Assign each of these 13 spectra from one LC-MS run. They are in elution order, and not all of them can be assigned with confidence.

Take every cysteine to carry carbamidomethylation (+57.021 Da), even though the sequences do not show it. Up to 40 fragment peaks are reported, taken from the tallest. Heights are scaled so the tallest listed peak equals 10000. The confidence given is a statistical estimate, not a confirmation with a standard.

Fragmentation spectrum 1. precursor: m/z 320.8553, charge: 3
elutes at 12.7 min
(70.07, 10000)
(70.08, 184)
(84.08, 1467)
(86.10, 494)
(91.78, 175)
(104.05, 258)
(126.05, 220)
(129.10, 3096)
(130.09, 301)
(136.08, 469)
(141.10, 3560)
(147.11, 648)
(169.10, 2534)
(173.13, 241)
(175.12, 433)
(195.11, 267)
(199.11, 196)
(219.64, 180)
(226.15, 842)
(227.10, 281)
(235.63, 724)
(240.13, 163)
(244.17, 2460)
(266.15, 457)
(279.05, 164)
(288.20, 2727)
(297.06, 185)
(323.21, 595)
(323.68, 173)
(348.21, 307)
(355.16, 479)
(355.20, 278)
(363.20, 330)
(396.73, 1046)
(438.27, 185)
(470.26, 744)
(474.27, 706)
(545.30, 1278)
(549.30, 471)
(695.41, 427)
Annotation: -
Candidate: no reliable match

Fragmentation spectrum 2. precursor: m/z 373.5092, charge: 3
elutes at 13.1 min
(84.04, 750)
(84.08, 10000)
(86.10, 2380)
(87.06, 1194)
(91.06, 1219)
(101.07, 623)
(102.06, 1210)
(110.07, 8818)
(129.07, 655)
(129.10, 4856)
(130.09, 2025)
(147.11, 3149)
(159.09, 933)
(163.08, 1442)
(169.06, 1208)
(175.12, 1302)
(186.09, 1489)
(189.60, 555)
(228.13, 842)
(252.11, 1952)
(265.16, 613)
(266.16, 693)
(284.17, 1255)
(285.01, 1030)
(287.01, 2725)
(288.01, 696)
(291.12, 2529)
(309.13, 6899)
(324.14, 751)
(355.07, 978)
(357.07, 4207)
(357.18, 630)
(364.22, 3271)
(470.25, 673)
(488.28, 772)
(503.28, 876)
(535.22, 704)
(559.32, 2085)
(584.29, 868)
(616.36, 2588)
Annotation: 84.08 is imm(K-NH3), 110.07 is imm(H), 309.13 is b3, 129.10 is y1-H2O, 147.11 is y1, 291.12 is b3-H2O, 130.09 is y1-NH3, 252.11 is b2, 284.17 is y2, 102.06 is imm(E), 87.06 is imm(N), 159.09 is imm(W), 584.29 is y4, 84.04 is imm(E-H2O), 535.22 is b5, 266.16 is y2-H2O, 470.25 is y3
Candidate: HNGPENWHK
Confidence in the match: very high, 99%

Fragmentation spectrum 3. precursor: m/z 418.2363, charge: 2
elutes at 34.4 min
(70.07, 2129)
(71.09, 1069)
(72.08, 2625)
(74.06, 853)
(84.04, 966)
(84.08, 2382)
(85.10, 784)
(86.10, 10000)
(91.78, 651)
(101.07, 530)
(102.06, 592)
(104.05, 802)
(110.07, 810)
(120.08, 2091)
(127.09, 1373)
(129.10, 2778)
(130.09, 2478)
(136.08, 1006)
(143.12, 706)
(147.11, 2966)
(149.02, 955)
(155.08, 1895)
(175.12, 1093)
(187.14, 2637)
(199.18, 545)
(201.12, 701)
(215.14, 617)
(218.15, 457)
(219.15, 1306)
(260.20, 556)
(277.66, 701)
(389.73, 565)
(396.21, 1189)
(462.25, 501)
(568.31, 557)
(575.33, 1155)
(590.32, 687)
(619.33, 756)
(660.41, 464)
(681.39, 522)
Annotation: -
Candidate: none found

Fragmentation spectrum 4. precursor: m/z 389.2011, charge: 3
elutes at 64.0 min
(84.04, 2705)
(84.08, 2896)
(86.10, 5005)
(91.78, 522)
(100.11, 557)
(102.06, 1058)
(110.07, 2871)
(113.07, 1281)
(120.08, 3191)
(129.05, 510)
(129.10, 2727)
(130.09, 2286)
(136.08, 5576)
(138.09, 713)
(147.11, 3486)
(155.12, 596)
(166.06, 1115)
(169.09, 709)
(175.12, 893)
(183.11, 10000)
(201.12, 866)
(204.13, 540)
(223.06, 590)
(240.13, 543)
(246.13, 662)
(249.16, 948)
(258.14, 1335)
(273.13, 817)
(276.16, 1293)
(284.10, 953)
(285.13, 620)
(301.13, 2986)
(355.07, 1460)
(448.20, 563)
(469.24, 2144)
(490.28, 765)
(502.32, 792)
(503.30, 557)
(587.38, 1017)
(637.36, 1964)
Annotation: 136.08 is imm(Y), 86.10 is imm(L/I), 147.11 is y1, 120.08 is imm(F), 301.13 is internal YH, 84.08 is imm(K-NH3), 110.07 is imm(H), 129.10 is y1-H2O, 84.04 is imm(E-H2O), 130.09 is y1-NH3, 469.24 is y7^2+, 637.36 is y5, 258.14 is y2-H2O, 276.16 is y2, 102.06 is a1, 201.12 is a2, 273.13 is internal YH-CO, 490.28 is y4, 285.13 is internal HF, 448.20 is internal YHF
Candidate: EVYHFTLEK
Confidence in the match: high, 95%

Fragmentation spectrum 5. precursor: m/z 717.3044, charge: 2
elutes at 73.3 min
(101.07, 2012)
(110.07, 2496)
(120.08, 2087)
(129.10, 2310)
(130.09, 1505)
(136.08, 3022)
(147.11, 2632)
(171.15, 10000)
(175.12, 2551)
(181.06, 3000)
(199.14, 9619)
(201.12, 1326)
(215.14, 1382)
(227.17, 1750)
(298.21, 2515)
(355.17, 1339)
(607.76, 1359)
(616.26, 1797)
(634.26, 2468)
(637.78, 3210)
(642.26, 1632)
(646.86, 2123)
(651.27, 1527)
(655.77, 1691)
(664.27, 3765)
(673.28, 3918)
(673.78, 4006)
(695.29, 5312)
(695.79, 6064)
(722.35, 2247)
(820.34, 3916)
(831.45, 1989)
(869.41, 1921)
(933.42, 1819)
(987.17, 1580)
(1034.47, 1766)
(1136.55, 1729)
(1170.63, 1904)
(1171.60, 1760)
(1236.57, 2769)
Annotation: -
Candidate: no reliable match

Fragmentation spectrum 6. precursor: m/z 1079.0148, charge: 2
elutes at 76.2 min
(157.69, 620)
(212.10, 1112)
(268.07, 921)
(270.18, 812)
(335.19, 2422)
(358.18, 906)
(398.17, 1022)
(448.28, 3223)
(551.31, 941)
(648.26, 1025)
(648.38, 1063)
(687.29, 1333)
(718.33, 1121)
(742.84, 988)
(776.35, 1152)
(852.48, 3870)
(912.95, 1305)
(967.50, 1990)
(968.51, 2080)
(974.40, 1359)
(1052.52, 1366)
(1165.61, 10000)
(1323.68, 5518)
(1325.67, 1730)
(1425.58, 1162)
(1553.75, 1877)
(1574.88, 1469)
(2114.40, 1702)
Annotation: 1165.61 is y11, 1323.68 is y13, 852.48 is y8, 448.28 is y4, 335.19 is y3, 968.51 is y9 iso1, 967.50 is y9, 1553.75 is y15, 974.40 is b11-H2O, 687.29 is b8-H2O, 212.10 is b3-H2O, 398.17 is b5-H2O
Candidate: AASADSTTEGTPTDGFTVLSTK
Confidence in the match: high, 90%

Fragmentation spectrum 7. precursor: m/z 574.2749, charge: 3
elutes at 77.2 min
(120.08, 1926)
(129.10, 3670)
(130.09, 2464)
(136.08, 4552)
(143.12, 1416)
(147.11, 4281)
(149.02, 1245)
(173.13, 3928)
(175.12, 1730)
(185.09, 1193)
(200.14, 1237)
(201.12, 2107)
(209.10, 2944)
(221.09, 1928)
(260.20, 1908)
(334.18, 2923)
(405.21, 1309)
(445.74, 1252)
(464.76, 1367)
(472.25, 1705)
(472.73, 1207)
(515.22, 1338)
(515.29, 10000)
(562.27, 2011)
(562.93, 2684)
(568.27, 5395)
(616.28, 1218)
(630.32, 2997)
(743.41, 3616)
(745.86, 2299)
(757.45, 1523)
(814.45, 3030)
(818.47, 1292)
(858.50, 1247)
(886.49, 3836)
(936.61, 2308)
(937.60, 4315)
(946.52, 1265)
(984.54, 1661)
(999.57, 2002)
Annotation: -
Candidate: not identified

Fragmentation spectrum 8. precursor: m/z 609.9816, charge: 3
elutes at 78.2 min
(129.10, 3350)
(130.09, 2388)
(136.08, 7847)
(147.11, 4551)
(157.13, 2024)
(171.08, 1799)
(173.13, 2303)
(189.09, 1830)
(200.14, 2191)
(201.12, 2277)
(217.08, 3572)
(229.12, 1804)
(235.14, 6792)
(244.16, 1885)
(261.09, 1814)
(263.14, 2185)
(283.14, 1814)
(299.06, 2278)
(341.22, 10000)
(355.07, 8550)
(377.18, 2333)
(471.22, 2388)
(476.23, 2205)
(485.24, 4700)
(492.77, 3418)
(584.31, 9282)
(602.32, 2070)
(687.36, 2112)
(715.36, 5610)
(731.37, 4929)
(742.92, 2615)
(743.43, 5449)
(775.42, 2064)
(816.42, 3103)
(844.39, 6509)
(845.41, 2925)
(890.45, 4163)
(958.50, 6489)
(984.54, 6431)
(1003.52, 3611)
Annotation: 584.31 is b6, 844.39 is b8, 984.54 is y9, 715.36 is b7, 485.24 is b5, 147.11 is y1, 492.77 is y9^2+, 129.10 is y1-H2O, 130.09 is y1-NH3, 476.23 is y4, 687.36 is a7, 283.14 is internal PAN
Candidate: RAAGEVMEPANLLAEEK
Confidence in the match: high, 90%
Likely co-fragmented peptide: VYNIEFNPPK (2+), giving 244.16 is y2, 263.14 is b2, 341.22 is y3, 377.18 is b3, 602.32 is y5, 731.37 is y6, 958.50 is y8

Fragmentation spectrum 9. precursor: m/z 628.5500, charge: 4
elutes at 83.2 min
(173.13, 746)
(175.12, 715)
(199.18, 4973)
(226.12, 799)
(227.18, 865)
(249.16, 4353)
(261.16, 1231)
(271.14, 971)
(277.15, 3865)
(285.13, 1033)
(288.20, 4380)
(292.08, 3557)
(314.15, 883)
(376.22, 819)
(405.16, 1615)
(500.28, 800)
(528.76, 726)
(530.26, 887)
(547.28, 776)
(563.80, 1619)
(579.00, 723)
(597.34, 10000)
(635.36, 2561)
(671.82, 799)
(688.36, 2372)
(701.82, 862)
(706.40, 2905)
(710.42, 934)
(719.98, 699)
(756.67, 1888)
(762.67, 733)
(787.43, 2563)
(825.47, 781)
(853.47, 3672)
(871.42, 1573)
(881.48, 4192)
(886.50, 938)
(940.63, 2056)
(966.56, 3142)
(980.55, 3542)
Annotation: 199.18 is a2, 871.42 is y8, 261.16 is y2, 227.18 is b2, 701.82 is y14^2+, 528.76 is y10^2+
Candidate: LIQFHFHWGSSDGQGSEHTVNK
Confidence in the match: low, 60%
Likely co-fragmented peptide: IYVGNLPPDIR (2+), giving 175.12 is y1, 277.15 is b2, 288.20 is y2, 376.22 is b3, 597.34 is y5, 710.42 is y6, 881.48 is y8, 980.55 is y9

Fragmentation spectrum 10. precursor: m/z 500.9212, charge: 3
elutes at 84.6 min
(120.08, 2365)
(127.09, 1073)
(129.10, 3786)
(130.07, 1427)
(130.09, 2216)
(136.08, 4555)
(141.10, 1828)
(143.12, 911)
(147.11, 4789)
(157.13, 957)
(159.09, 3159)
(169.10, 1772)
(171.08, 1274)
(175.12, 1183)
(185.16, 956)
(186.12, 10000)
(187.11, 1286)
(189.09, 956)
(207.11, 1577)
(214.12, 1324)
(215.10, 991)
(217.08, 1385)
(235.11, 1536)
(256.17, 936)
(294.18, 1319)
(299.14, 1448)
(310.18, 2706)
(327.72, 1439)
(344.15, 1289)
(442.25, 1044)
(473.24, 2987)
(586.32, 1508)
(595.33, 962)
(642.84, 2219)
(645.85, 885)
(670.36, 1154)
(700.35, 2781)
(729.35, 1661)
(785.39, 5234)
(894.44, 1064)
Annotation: 147.11 is y1, 136.08 is imm(Y), 129.10 is y1-H2O, 159.09 is imm(W), 473.24 is y3, 700.35 is y10^2+, 310.18 is y2, 642.84 is y9^2+, 130.09 is y1-NH3, 729.35 is b6, 586.32 is y4, 217.08 is b2, 189.09 is a2
Candidate: TDERLNWIYYK
Confidence in the match: very high, 99%

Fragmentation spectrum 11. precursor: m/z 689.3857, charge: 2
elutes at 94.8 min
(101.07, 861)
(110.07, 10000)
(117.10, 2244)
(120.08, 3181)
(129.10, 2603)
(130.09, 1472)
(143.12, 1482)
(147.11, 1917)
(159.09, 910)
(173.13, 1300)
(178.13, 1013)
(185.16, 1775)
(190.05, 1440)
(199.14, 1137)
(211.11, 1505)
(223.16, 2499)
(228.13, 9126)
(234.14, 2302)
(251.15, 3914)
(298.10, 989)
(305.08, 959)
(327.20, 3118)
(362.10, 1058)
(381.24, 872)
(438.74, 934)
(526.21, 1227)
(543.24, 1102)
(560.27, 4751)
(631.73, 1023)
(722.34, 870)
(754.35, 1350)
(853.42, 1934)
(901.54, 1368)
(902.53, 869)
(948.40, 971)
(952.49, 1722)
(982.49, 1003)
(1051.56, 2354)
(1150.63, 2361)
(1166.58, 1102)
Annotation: 228.13 is b2, 327.20 is b3, 129.10 is y1-H2O, 1150.63 is y10, 1051.56 is y9, 853.42 is y7, 147.11 is y1, 952.49 is y8, 211.11 is b2-NH3, 130.09 is y1-NH3, 101.07 is imm(Q)
Candidate: VQVVVTVLDYDK
Confidence in the match: high, 90%
Likely co-fragmented peptide: HLNEIDLFHCIDPNDSK (3+), giving 234.14 is y2, 251.15 is b2, 560.27 is y5, 722.34 is b6, 948.40 is y8, 982.49 is b8

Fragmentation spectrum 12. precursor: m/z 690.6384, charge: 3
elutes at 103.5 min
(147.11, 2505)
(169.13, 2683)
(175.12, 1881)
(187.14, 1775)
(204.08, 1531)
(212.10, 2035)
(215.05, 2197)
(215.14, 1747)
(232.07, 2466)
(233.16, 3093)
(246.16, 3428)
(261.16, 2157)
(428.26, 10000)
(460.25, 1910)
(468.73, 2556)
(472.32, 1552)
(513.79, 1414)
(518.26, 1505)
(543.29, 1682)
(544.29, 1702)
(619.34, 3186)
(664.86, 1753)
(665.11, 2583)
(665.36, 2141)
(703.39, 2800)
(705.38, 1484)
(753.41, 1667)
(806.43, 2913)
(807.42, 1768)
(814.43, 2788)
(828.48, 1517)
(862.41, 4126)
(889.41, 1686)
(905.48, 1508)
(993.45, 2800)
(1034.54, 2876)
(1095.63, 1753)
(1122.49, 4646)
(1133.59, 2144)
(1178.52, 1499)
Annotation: -
Candidate: not identified

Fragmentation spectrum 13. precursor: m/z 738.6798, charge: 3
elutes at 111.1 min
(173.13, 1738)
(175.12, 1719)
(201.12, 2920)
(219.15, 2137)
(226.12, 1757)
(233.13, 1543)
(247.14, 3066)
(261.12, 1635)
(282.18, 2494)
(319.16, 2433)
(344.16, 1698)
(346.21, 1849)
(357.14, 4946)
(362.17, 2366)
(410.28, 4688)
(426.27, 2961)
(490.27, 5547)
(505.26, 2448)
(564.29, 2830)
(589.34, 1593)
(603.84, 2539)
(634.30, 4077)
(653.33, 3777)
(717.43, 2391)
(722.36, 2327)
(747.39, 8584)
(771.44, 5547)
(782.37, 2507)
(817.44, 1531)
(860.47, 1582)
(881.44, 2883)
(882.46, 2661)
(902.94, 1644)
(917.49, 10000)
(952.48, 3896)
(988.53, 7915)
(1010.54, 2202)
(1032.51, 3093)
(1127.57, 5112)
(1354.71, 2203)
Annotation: 490.27 is y4, 952.48 is y8, 653.33 is y5, 426.27 is y4-CH4SO, 881.44 is y7, 782.37 is y6, 817.44 is y7-CH4SO
Candidate: GCDALNSSLACLAVEYPM[Oxidation]VK
Confidence in the match: high, 90%
Likely co-fragmented peptide: KPALPYTPGSDVAGIIESVGDK (3+), giving 319.16 is y3, 410.28 is b4, 505.26 is y5, 634.30 is y6, 747.39 is y7, 771.44 is b7, 860.47 is y8, 917.49 is y9, 988.53 is y10, 1127.57 is b11

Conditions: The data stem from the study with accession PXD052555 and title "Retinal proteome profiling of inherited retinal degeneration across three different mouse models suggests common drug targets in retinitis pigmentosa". The sample material stems from Mus musculus. Frozen retinas ground in liquid nitrogen, lysed in SDC buffer, reduced with TCEP, alkylated with chloroacetamide, digested with Lys-C and trypsin, desalted on C18; label-free DDA LC-MS/MS on Q Exactive, MaxQuant/MaxLFQ quantification. Sample conditions: material: retina; genotype: wild type; health: healthy; time: postnatal day 38; setting: dark rearing to postnatal day 28, then cyclic light rearing for 9 days; sex: male. Protein digestion was performed with trypsin. Mass spectrometer Q Exactive, fragmentation HCD.